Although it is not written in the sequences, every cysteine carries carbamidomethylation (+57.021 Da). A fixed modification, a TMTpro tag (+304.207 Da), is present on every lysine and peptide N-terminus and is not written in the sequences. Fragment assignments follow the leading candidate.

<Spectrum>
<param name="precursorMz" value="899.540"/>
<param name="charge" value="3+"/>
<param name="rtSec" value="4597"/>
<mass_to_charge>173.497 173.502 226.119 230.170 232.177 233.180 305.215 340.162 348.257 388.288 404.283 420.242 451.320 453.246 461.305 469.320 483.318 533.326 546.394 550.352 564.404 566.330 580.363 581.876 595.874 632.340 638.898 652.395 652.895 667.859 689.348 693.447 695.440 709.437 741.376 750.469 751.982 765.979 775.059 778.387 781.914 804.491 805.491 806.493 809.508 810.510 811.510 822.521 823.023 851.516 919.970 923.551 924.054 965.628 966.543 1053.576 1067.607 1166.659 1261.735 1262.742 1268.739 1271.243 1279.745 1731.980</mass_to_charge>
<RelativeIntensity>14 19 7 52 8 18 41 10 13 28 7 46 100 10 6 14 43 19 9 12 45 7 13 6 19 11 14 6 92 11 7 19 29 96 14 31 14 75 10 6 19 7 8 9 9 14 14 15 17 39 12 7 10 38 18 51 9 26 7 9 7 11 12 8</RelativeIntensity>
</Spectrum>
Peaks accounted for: y1 +K = 451.320; y2 +L = 564.404; y3 +E = 693.447; y4 +G = 750.469; y5 +T = 851.516; y6 +D = 966.543; y7 +S = 1053.576; y8 +I = 1166.659; y9 +L = 1279.745; y13 = 1731.980; b1 +D = 420.242; b2 +L = 533.326; b3 +K = 965.628; b3^2 = 483.318; b5^2 +PQ = 595.874; b6^2 +N = 652.895; b7^2 +L = 709.437; b8^2 +L = 765.979; b9^2 +I = 822.521; b11^2 +SD = 923.551; y2-H2O = 546.394; y9-H2O = 1261.735; PQ internal = 226.119; PQN internal = 340.162; PQNL internal = 453.246; PQNLL internal = 566.330; cleaved tag = 305.215; b9^2 isotope = 823.023; b11^2 isotope = 924.054; y9-H2O isotope = 1262.742
Sequence: DLKPQNLLISDTGELK (0.99)
Molecular formula: C102[13C]21H209N23[15N]6O36; Calculated monoisotopic mass: 2695.5942 Da; Matched intensity: 67%; Cleavages seen: 14 of 15; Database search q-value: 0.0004; Stretches of unproven order: P4-Q5

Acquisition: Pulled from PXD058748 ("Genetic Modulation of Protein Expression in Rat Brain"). Taxon: Rattus norvegicus. Recorded for this sample: material: whole brain. enzyme=trypsin. The spectra come from Orbitrap Fusion, and fragmentation was by HCD.